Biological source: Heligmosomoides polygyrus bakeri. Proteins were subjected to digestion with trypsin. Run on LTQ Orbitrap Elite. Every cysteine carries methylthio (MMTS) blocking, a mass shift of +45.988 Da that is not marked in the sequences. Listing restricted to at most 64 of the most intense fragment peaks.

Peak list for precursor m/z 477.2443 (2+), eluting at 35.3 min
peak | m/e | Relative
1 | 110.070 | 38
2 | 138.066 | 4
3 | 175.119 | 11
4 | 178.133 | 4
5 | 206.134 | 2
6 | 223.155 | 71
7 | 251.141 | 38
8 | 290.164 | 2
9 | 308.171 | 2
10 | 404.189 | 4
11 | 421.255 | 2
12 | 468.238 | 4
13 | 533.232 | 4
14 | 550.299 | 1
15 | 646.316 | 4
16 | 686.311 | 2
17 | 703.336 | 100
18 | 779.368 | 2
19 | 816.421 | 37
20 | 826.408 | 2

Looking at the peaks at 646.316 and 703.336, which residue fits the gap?
Subtraction gives 57.020, which matches the residue mass of glycine (G) (57.021).

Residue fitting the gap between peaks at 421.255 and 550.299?
The separation is 129.044, consistent with glutamate (E) at residue mass 129.043.

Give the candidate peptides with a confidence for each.
HIGLENDR
Reliability: secure, 99%

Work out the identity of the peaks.
m/z 110.070: immonium H
m/z 175.119: y1
m/z 223.155: a2
m/z 290.164: b3-H2O
m/z 308.171: b3
m/z 404.189: y3
m/z 421.255: b4
m/z 468.238: precursor-H2O++
m/z 533.232: y4
m/z 550.299: b5
m/z 646.316: y5
m/z 686.311: y6-NH3
m/z 703.336: y6
m/z 779.368: b7
m/z 816.421: y7

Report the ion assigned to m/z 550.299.
Peak at m/z 550.299, assigned b5: the first 5 residues (HIGLE), charge 1+.